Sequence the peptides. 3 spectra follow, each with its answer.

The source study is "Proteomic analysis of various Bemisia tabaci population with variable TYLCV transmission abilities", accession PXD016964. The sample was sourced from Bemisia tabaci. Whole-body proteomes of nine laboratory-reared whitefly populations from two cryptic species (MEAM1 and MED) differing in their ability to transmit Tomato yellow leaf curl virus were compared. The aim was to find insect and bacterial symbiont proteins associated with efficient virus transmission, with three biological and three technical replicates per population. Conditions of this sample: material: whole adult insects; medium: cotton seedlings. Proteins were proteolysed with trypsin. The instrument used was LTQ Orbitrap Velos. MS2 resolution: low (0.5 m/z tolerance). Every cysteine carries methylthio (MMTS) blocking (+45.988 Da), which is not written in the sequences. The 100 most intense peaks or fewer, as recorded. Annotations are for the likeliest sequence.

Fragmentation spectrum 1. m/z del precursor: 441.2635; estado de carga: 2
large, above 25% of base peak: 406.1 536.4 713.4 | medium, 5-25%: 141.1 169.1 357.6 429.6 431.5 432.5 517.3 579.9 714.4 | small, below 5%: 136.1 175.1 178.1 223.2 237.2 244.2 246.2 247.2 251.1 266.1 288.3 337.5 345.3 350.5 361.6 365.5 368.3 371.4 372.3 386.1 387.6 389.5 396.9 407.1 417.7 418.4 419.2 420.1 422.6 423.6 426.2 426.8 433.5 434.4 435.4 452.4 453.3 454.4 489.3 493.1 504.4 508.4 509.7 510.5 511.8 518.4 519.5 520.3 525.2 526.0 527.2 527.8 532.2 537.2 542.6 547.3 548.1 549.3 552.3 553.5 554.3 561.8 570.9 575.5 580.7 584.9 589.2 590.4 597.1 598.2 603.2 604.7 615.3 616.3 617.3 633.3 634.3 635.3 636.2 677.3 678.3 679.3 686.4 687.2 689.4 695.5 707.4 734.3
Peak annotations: 517.3 (y4); 616.3 (y5); 713.4 (y6); 357.6 (y6(2+)); 406.1 (y7(2+)); 169.1 (b2); 141.1 (a2); 518.4 (y4 isotope); 617.3 (y5 isotope); 714.4 (y6 isotope)
Assignment: APPVQTIR - secure
Modified residues: none
Observed mass: 880.512 Da

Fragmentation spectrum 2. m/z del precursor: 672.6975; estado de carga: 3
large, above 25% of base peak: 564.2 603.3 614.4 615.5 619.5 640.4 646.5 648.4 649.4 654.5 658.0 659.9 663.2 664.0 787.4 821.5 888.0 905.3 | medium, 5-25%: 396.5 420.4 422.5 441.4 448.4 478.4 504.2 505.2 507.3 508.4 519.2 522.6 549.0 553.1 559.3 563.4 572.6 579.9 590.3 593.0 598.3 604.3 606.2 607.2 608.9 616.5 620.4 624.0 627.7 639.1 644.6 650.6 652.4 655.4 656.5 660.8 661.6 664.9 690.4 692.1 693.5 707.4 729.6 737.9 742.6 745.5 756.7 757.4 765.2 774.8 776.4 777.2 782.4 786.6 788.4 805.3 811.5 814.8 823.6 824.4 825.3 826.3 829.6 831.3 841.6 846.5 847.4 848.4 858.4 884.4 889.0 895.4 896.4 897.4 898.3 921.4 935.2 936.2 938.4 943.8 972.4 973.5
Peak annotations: 504.2 (y4); 603.3 (y5); 787.4 (y7); 858.4 (y8); 972.4 (y9); 742.6 (y14(2+)); 888.0 (y16(2+)); 579.9 (b10(2+)); 615.5 (b11(2+)); 707.4 (b13(2+)); 821.5 (b15(2+)); 604.3 (y5 isotope); 788.4 (y7 isotope)
Assignment: IQKYPTAELNALAVEAER - secure
Modified residues: none
Observed mass: 2015.071 Da

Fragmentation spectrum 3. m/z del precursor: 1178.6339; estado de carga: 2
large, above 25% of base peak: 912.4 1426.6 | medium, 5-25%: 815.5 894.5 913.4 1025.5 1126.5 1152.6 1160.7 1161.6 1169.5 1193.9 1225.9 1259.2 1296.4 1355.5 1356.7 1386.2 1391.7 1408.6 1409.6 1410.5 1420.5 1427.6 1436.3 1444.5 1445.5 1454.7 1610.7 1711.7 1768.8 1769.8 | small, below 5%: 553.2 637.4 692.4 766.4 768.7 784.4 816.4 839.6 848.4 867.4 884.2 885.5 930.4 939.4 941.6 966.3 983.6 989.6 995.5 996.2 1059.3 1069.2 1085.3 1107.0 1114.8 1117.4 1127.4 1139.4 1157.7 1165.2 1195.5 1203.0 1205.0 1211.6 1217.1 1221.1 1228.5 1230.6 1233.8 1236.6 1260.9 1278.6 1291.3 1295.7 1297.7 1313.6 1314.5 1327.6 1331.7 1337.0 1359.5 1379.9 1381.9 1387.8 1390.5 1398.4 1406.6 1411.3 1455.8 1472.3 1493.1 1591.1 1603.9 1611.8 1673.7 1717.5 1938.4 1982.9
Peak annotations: 815.5 (y7); 912.4 (y8); 1025.5 (y9); 1126.5 (y10); 1355.5 (y12); 1454.7 (y13); 1711.7 (y16); 1768.8 (y17); 1982.9 (y19); 1230.6 (b13); 1331.7 (b14); 1444.5 (b15); 1236.6 (y11-H2O); 884.2 (b10-H2O); 1313.6 (b14-H2O); 1314.5 (b14-NH3); 1426.6 (b15-H2O); 816.4 (y7 isotope); 913.4 (y8 isotope); 1127.4 (y10 isotope); 1356.7 (y12 isotope); 1445.5 (b15 isotope); 1455.8 (y13 isotope); 1769.8 (y17 isotope)
Assignment: QGSTTIGTGVVTQTLPPLTDLEK - secure
Modified residues: none
Observed mass: 2355.253 Da